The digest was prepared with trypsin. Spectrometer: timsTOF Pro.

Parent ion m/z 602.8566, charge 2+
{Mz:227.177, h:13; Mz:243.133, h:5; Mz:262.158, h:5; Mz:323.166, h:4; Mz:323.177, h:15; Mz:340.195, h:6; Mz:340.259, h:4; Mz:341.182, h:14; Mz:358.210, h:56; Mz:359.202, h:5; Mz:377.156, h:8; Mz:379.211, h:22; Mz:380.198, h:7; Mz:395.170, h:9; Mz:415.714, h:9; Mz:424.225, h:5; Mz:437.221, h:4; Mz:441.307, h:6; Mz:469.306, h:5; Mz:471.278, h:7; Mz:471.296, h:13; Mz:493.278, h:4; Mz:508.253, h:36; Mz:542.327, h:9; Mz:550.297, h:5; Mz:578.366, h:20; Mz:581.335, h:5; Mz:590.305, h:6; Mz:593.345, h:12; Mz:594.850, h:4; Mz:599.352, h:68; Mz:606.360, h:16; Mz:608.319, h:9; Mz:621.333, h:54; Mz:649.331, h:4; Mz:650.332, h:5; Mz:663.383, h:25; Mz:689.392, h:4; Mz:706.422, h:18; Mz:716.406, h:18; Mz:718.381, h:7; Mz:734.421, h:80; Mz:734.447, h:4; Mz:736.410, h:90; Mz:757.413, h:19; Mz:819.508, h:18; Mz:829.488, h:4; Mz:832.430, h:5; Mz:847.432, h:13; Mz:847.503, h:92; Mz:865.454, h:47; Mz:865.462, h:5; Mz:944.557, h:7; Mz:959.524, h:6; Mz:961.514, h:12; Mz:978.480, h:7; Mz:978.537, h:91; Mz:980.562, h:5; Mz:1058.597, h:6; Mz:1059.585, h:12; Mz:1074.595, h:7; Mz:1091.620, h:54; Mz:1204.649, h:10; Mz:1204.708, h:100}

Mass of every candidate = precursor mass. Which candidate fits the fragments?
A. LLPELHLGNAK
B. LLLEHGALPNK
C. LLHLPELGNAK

(B)
A count of matched b and y ions gives 4 for A, 17 for B and 4 for C.

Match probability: 0.99
Ions assigned:
mz,ion
358.210,y3
471.296,y4
542.327,y5
599.352,y6
736.410,y7
865.454,y8
978.537,y9
1091.620,y10
227.177,b2
340.259,b3
469.306,b4
606.360,b5
663.383,b6
734.421,b7
847.503,b8
944.557,b9
1058.597,b10
340.195,y3-H2O
341.182,y3-NH3
424.225,y8-H2O++
961.514,y9-NH3
1074.595,y10-NH3
716.406,b7-H2O
829.488,b8-H2O
441.307,a4
578.366,a5
706.422,a7
819.508,a8
1204.708,precursor
243.133,int LE
379.211,int HGAL
395.170,int EHGA
493.278,int LLEH